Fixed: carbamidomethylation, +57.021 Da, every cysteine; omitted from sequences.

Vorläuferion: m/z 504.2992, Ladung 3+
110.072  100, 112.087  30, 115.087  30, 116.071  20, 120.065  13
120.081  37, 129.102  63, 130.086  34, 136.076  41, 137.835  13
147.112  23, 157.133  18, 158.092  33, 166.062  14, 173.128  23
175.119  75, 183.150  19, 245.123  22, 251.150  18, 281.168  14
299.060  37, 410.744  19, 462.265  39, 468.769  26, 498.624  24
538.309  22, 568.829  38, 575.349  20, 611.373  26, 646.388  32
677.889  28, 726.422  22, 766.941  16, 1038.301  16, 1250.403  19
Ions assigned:
112.09	imm(R-NH3)
158.09	y1-NH3
175.12	y1
245.12	y2-NH3
462.27	y4
468.77	b8++
498.62	p-NH3+++
538.31	b4-NH3
568.83	b10++
575.35	y5
646.39	y6
677.89	y12++
Best candidate: RLERPNVAISLSR
Assignment confidence: 0.99
Also possible: none
Modified residues: none; Elemental formula: C64H115N23O19; Monoisotopic mass: 1509.8740 Da; Error: +1.2 ppm; Observed mass: 1509.876 Da; Stretches of unproven order: L2-V7, L11-S12

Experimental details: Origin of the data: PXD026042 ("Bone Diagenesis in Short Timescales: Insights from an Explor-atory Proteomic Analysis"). Organism: Rattus rattus. Recorded for this sample: material: limb bone; extract: acid-insoluble guanidine hydrochloride extract. enzyme=trypsin. Data acquired on Q Exactive HF.